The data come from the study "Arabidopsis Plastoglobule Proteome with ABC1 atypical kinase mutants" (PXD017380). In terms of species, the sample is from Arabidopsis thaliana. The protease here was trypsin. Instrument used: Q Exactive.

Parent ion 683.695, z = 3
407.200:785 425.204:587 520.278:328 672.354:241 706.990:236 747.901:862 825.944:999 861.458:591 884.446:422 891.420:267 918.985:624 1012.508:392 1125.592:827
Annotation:
825.944	y14++
747.901	y12++
1125.592	y8
861.458	y15++
884.446	y6
1012.508	y7
Suggested sequence: VNNAGVANALIQHEW(diox)RPK
Chance of being right: 0.35
Measured neutral mass: 2048.063 Da